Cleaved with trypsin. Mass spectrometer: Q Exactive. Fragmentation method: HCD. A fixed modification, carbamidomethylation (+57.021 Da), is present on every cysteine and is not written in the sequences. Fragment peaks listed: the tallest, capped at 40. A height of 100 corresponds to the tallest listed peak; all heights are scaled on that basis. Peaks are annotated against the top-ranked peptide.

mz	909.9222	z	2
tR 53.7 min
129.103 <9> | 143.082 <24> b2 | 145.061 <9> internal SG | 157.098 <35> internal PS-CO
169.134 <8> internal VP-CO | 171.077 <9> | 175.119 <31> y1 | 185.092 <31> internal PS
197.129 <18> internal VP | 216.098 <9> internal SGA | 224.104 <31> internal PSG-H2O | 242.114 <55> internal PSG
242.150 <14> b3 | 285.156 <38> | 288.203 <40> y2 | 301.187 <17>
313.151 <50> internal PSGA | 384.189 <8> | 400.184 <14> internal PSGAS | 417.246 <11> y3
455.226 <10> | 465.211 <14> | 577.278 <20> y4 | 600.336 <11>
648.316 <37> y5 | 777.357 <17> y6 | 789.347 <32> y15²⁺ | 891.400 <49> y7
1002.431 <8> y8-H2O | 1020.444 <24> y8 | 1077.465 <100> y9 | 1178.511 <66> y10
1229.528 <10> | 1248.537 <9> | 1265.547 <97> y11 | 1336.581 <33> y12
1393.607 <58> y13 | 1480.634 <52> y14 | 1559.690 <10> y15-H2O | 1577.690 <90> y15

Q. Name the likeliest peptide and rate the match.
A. {"AAVPSGASTGENEACELR": 0.99}

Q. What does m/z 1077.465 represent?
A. m/z 1077.465 corresponds to y9, i.e. the last 9 residues (GENEACELR), charge 1+.

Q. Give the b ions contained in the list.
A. b2 and b3.